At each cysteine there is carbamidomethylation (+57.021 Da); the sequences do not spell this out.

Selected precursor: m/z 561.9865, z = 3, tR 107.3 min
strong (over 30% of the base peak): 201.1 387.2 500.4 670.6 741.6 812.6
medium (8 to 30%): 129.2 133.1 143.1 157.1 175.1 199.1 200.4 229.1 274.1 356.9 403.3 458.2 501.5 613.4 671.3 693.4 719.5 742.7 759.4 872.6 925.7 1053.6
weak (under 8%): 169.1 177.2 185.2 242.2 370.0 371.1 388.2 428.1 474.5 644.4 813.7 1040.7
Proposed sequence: DLQTWDIAAGIILVR
P(correct): 99%
Modified residues: none | Elemental formula: C77H126N20O22 | Backbone bonds with an ion: 12 of 14 | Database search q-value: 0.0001 | Stretches of unproven order: D1-L2, Q3-T4
Assignments:
* 175.1 = y1
* 274.1 = y2
* 387.2 = y3
* 500.4 = y4
* 613.4 = y5
* 670.6 = y6
* 741.6 = y7
* 812.6 = y8
* 925.7 = y9
* 1040.7 = y10
* 229.1 = b2
* 458.2 = b4
* 644.4 = b5
* 759.4 = b6
* 872.6 = b7
* 157.1 = y1-H2O
* 719.5 = y13-H2O++
* 1053.6 = b10-H2O
* 201.1 = a2
* 388.2 = y3 isotope
* 501.5 = y4 isotope
* 742.7 = y7 isotope
* 813.7 = y8 isotope

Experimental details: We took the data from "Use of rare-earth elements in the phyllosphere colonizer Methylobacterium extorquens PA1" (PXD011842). Material from Methylorubrum extorquens PA1 was analysed. Recorded for this sample: strain: PA1; material: bacterial cells. Digested with trypsin. The fragmentation method was HCD, and the measurements were made on Orbitrap Fusion. Expect fragment mass errors of up to 0.5 m/z.